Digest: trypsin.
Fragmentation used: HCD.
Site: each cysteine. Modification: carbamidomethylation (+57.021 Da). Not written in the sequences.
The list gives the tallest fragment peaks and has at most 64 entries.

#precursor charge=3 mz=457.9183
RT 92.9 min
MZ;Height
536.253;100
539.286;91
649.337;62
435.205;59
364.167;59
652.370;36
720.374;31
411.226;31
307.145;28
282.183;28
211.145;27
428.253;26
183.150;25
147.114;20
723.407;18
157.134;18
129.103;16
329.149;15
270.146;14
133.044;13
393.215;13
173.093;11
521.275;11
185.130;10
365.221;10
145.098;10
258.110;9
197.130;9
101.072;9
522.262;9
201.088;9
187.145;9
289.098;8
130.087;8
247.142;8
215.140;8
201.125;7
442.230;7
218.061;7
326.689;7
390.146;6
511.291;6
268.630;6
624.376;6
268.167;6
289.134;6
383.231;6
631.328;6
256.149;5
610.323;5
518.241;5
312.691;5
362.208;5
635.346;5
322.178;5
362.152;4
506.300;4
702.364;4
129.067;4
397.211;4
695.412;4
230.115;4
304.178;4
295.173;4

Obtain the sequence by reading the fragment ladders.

Precursor m/z 457.9183 at 3+ works out to 1370.733 Da neutral mass.

y series read C-terminus first; origin at water plus a proton (19.018):
y1 147.114: +128.096 = K
y2 307.145: +160.031 = C(+57.02)
y3 364.167: +57.022 = G
y4 435.205: +71.038 = A
y5 536.253: +101.048 = T
y6 649.337: +113.084 = L/I
y7 720.374: +71.037 = A
Mass difference, last y ion to MH+: 651.37 = residues left unassigned

From the N-terminus, the b series, with one proton (1.007) as its origin:
b2 211.145: +210.138 = possibly L/I + P (order not shown)
b3 282.183: +71.038 = A
b4 411.226: +129.043 = E
b5 539.286: +128.060 = Q
b6 652.370: +113.084 = L/I
b7 723.407: +71.037 = A

Partial sequence: [210.138]AEQLALTAGCK. Any L could be I.

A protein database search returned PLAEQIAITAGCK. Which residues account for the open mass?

The gap of 210.138 is PL, calculated 210.137.
Calculated mass 1370.723 Da; observed 1370.733 Da.

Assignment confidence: 99%
Explained peaks: y(1) (147.114), y(2) (307.145), y(3) (364.167), y(4) (435.205), y(5) (536.253), y(5)++ (268.630), y(6) (649.337), y(7) (720.374), b(2) (211.145), b(3) (282.183), b(4) (411.226), b(5) (539.286), b(6) (652.370), b(7) (723.407), y(1)-H2O (129.103), y(1)-NH3 (130.087), y(2)-H2O (289.134), y(5)-H2O (518.241), y(6)-H2O (631.328), y(7)-H2O (702.364), b(4)-H2O (393.215), b(5)-H2O (521.275), b(5)-NH3 (522.262), b(6)-NH3 (635.346), a(2) (183.150), a(4) (383.231), a(5) (511.291), a(6) (624.376), a(7) (695.412), internal AG (129.067), internal TA-CO (145.098), internal LA-CO (157.134), internal TA (173.093), internal LA (185.130), internal IT-CO (187.145), internal IT-H2O (197.130), internal AE (201.088), internal IT (215.140), internal GC (218.061), internal TAG (230.115), internal EQ (258.110), internal AGC (289.098), internal AEQ (329.149), internal TAGC (390.146), internal LAEQ (442.230), Imm-Q (101.072), Imm-C(cam) (133.044)